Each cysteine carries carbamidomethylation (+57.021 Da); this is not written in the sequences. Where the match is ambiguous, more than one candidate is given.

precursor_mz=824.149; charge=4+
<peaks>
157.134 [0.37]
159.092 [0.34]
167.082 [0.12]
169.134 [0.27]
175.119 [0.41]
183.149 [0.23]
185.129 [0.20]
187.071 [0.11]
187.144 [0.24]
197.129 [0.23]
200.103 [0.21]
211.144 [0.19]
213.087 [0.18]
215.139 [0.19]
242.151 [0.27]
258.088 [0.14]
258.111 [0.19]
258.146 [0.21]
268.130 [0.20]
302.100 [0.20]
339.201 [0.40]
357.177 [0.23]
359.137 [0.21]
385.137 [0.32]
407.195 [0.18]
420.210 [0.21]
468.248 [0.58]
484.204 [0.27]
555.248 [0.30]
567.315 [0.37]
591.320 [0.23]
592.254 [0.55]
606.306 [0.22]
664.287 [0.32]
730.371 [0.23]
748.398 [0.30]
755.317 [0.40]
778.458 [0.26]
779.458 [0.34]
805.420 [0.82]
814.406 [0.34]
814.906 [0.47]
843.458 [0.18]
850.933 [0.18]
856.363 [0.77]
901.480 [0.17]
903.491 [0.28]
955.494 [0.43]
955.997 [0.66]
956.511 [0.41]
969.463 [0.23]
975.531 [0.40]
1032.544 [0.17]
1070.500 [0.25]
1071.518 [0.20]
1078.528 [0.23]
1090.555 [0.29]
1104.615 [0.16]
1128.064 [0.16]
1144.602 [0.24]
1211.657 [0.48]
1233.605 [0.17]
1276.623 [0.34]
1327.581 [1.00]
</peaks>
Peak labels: y4 = 420.210, y6 = 592.254, y7 = 755.317, y8 = 856.363, y9 = 969.463, y10 = 1070.500, y12 = 1327.581, y12++ = 664.287, b3 = 302.100, y2-H2O = 258.146, b4-H2O = 385.137, b5-H2O = 484.204, b6-H2O = 555.248, IQP internal = 339.201, QEV internal = 357.177, PCT internal = 359.137, PLQE internal = 468.248, PLQEV internal = 567.315
Likeliest peptide: GDETVAISGLDTIQPLQEVPCTITYGDGSEK
Conf.: high
Formula: C140H225N35O54S
Matched intensity: 35%
Backbone bonds with an ion: 8 of 30
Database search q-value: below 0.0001
Species: Ruegeria pomeroyi
Observed mass: 3292.567 Da
Apparently also in the isolation window: QAEGDLEQALALMEK/2 at m/z 823.41, with b2 = 200.103, y3 = 407.195, y5 = 591.320, y8 = 903.491, y9 = 1032.544

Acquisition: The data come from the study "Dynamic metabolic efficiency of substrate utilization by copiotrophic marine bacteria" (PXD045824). Species listed for the study: Alteromonas macleodii and Ruegeria pomeroyi DSS-3. Sample conditions: strain: DSS-3; material: cells; medium: acetate. The proteins were cleaved with trypsin. Instrument = Orbitrap Fusion.